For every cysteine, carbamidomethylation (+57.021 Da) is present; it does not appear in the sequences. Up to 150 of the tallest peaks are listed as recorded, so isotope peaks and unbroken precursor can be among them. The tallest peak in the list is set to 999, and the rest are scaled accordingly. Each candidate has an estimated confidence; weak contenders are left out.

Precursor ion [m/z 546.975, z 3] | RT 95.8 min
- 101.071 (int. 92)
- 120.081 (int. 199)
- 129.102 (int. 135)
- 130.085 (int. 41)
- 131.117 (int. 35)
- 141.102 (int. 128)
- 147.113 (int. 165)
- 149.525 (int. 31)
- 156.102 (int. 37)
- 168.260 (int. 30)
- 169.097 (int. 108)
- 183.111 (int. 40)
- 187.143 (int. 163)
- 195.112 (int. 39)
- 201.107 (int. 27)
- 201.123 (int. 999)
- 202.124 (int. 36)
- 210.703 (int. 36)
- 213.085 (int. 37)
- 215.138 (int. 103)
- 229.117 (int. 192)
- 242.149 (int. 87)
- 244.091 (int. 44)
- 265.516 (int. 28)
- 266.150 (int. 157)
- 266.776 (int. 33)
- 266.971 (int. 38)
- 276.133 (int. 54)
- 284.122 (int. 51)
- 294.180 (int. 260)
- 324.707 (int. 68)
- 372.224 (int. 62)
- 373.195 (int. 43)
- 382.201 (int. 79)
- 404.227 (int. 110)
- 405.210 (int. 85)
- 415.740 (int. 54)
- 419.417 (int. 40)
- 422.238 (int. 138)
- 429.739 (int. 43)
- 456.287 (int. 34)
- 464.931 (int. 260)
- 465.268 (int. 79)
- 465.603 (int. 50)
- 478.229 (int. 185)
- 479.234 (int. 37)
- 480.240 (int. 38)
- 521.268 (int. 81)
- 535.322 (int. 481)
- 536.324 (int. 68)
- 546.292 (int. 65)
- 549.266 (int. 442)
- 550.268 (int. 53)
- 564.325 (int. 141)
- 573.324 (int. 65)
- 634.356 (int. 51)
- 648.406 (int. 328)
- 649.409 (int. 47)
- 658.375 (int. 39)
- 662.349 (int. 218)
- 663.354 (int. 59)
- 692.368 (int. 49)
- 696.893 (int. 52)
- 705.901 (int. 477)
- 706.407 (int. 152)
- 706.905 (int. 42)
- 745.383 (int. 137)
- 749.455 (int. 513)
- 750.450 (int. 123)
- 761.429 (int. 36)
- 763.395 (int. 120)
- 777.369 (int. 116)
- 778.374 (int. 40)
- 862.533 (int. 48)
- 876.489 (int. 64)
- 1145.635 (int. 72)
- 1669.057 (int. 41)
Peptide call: DLPPAPDALTLLQFK
Probability: 99%
Formula: C77H123N17O22
Monoisotopic mass: 1637.9029 Da
Explained intensity: 74%
Bonds covered: 9 of 14
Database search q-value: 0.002
Precursor neutral mass: 1637.903 Da
Termini: one end was not made by the enzyme
Stretches of unproven order: D1-L2, P3-A5, P6-A8
Peak annotations: 101.071 Imm-Q | 120.081 Imm-F | 129.102 y1-H2O | 130.085 y1-NH3 | 141.102 int. PA-CO | 147.113 y1 | 169.097 int. PA | 187.143 int. LT-CO | 195.112 int. PP | 201.123 a2 | 202.124 a2 iso1 | 213.085 int. PD | 215.138 int. LT | 229.117 b2 | 242.149 int. LQ | 266.150 int. PPA | 276.133 int. QF | 284.122 int. APD | 294.180 y2 | 324.707 y5^2+ | 404.227 y3-H2O | 405.210 b4-H2O | 422.238 y3 | 478.229 int. PPAPD | 479.234 int. PPAPD iso1 | 535.322 y4 | 536.324 y4 iso1 | 549.266 int. PPAPDA | 550.268 int. PPAPDA iso1 | 564.325 y10-H2O^2+ | 573.324 y10^2+ | 648.406 y5 | 649.409 y5 iso1 | 696.893 y13-H2O^2+ | 705.901 y13^2+ | 706.407 y13^2+ iso1 | 706.905 y13^2+ iso2 | 749.455 y6 | 777.369 b8 | 778.374 b8 iso1 | 862.533 y7

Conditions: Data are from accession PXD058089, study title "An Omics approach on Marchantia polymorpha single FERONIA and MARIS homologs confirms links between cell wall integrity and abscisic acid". The analysed material came from Marchantia polymorpha. The sample: run type: fraction series; material: thallus with rhizoids; pooled conditions: Tak-1, Tak-2, Mpfer-1, Mpmri-1; extract: strong cation exchange fractionation; fraction: SCX fraction 5. Enzyme used for proteolysis: trypsin. Fragment spectra were generated by HCD and measured on Q Exactive Plus.